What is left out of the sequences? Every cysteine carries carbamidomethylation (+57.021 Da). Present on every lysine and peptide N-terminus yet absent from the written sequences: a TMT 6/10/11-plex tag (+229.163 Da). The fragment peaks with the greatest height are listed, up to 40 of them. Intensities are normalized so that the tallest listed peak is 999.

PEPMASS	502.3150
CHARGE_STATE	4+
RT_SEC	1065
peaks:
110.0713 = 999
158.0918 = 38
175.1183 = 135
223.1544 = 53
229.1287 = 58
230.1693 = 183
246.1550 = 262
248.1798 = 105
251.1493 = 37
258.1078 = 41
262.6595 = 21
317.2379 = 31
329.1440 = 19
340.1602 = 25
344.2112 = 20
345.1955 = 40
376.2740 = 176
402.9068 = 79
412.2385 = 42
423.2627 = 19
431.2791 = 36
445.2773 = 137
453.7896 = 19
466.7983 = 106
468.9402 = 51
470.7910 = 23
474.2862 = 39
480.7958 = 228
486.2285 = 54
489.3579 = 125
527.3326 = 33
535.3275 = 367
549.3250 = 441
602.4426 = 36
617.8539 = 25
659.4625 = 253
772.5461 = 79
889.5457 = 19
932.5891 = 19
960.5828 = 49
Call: unidentified
Precursor neutral mass: 2005.231 Da

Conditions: In terms of species, the sample is from Mus musculus. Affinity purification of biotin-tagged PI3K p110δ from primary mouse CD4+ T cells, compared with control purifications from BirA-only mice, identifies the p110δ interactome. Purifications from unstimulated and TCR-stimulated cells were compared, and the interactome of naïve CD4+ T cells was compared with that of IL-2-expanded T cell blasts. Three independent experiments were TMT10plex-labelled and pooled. The sample: material: CD4+ T cell blasts; extract: streptavidin affinity purification; mixed: p110δ-AviTag vs control pull-down, unstimulated vs TCR-stimulated. Peptides were produced with trypsin as the protease. Data were collected with HCD fragmentation on Q Exactive Plus.